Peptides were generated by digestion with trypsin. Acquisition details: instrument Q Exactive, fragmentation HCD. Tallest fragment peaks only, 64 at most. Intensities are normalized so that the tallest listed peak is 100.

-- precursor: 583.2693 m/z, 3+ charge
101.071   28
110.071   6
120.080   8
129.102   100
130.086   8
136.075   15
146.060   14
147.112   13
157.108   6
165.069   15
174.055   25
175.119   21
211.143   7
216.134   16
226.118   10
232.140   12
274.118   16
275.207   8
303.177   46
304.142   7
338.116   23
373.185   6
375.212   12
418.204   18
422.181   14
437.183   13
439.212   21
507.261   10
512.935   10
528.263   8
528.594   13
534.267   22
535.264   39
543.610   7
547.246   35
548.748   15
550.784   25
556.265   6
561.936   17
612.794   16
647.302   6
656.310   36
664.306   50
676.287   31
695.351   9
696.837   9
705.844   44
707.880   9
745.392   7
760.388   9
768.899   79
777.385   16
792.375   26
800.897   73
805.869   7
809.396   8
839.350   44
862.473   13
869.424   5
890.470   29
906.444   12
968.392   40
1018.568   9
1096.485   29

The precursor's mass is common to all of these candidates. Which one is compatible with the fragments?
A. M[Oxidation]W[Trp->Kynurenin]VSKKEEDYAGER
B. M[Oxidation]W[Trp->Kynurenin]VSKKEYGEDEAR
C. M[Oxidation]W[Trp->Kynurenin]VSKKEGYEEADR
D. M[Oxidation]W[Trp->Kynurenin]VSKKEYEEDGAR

Option D.

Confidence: very likely
Ion assignments: 175.119 y1 | 303.177 y3 | 418.204 y4 | 547.246 y5 | 676.287 y6 | 839.350 y7 | 968.392 y8 | 1096.485 y9 | 548.748 y9 2+ | 612.794 y10 2+ | 656.310 y11 2+ | 705.844 y12 2+ | 338.116 b2 | 437.183 b3 | 157.108 y1-H2O | 647.302 y11-H2O 2+ | 696.837 y12-H2O 2+ | 792.375 y13-NH3 2+ | 274.118 b2-CH4SO | 373.185 b3-CH4SO | 561.936 p-CH4SO 3+ | 216.134 SK internal | 136.075 imm(Y)